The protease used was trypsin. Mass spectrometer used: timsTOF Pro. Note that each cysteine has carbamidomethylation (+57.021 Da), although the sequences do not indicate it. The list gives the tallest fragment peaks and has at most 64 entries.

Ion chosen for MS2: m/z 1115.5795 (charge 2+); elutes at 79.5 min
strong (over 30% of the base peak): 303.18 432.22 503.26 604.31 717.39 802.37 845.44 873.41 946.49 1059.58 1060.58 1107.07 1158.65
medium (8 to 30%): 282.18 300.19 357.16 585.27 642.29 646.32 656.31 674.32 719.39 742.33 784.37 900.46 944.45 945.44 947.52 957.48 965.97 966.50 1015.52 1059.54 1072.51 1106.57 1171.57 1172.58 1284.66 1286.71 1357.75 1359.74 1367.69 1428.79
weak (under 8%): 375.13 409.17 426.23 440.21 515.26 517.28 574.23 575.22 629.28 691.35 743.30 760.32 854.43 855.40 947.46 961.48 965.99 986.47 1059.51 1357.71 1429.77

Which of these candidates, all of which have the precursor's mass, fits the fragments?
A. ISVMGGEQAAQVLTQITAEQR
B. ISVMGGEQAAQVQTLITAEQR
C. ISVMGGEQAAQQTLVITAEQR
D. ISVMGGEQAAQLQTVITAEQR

A: ISVMGGEQAAQVLTQITAEQR. Matched ions (b and y): 23 for A, 20 for B, 18 for C and 18 for D.

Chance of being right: 99%
Fragment matches: 282.18 [b3-H2O] | 300.19 [b3] | 303.18 [y2] | 375.13 [internal MGGE] | 432.22 [y3] | 503.26 [y4] | 604.31 [y5] | 646.32 [a7] | 656.31 [b7-H2O] | 674.32 [b7] | 717.39 [y6] | 784.37 [b8-H2O] | 802.37 [b8] | 845.44 [y7] | 855.40 [b9-H2O] | 873.41 [b9] | 900.46 [y17 2+] | 944.45 [b10] | 946.49 [y8] | 957.48 [y18-NH3 2+] | 965.99 [y18 2+] | 966.50 [y18 2+ iso1] | 1015.52 [y19 2+] | 1059.58 [y9] | 1072.51 [b11] | 1106.57 [parent-H2O 2+] | 1107.07 [parent-NH3 2+] | 1158.65 [y10] | 1171.57 [b12] | 1172.58 [b12 iso1] | 1284.66 [b13] | 1286.71 [y11] | 1357.75 [y12] | 1367.69 [b14-H2O] | 1428.79 [y13]